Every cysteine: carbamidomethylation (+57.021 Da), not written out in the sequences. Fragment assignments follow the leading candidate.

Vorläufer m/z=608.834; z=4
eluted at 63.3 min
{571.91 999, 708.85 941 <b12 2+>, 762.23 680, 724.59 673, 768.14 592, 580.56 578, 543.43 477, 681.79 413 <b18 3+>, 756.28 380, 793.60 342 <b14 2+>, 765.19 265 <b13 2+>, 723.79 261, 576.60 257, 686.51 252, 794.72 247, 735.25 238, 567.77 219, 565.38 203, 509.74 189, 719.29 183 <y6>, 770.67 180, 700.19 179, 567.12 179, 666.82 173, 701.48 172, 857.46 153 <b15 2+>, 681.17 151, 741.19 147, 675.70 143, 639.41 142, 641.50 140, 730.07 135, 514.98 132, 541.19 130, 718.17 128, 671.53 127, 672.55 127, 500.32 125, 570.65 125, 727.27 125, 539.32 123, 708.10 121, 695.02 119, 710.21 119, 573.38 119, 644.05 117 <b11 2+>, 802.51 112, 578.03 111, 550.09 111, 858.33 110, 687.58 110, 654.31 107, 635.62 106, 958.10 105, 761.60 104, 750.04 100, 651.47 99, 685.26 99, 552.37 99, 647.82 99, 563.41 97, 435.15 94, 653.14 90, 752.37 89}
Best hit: DMLRSQVARQTELGKEAKKIM
Certainty: very strong, 99%
Modified residues: none
Calculated monoisotopic mass: 2431.3039 Da
Intensity explained: 17%
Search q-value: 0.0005
Taxon: Schizosaccharomyces pombe
Neutral mass: 2431.307 Da
Order not shown by the fragments: D1-T11, E16-K18, K19-M21

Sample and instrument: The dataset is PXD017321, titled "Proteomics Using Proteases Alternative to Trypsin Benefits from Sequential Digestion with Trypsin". organism=Schizosaccharomyces pombe OY26. Sample details: strain: oy26; material: whole cell lysate; extract: in-gel digest with AspN. Cleaved with Asp-N. These are CID spectra acquired on LTQ Orbitrap Elite. Fragment tolerance: 0.5 m/z.